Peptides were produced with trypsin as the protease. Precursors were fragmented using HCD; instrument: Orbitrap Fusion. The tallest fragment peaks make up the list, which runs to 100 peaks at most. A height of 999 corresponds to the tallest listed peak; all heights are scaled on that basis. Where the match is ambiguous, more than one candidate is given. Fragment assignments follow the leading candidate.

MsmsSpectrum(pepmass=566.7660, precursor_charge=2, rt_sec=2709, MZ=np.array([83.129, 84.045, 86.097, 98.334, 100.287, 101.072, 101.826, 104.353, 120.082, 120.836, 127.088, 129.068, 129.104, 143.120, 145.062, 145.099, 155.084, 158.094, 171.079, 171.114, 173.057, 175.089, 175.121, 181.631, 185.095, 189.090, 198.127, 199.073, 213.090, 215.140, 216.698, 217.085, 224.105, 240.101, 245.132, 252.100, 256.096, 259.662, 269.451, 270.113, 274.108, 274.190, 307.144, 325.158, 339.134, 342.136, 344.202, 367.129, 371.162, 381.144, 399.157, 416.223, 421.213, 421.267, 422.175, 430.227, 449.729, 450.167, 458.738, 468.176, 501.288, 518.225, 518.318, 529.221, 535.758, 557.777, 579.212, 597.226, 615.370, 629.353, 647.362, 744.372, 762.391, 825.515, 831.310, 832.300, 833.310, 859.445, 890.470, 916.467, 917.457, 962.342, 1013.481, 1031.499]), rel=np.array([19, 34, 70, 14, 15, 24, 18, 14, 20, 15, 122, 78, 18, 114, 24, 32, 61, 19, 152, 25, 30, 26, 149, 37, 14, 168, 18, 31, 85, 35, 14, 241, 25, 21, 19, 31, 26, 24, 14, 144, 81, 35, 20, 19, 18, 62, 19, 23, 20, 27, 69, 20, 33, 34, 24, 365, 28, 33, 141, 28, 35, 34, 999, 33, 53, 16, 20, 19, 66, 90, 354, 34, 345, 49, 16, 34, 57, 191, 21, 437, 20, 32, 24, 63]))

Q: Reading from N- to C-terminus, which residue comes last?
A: Arginine, written R.

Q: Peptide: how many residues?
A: The peptide is 10 residues long.

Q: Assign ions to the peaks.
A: y1+ +R (175.121); y2+ +V (274.190); y3+ +F (421.267); y4+ +P (518.318); y5+ +E (647.362); y6+ +D (762.391); y7+ +P (859.445); y7++ (430.227); y8+ +G (916.467); y8++ (458.738); y9+ +D (1031.499); b2+ +TD (217.085); b3+ +G (274.108); b4+ +P (371.162); y1-NH3+ (158.094); y4-NH3+ (501.288); y5-H2O+ (629.353); y8-H2O++ (449.729); y9-H2O+ (1013.481); b2-H2O+ (199.073); b3-H2O+ (256.096); b5-H2O+ (468.176); b6-H2O+ (597.226); a2+ (189.090); int. GP-CO (127.088); int. DG-CO (145.062); int. GP (155.084); int. DG (173.057); int. PD-CO (185.095); int. PD (213.090); int. PF (245.132); int. DGP (270.113); int. PDE (342.136); int. PFV (344.202); int. GPDE (399.157); Imm-E-H2O (84.045); Imm-F (120.082)

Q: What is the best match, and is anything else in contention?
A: {"TDGPDEPFVR": "high"}

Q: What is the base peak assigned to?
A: At m/z 518.318 the ion is y4+, which denotes the last 4 residues (PFVR), charge 1+.

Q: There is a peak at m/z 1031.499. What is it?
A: m/z 1031.499 is labelled y9+, which refers to the last 9 residues (DGPDEPFVR), charge 1+.

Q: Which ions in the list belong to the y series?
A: y1, y2, y3, y4, y5, y6, y7, y8 and y9.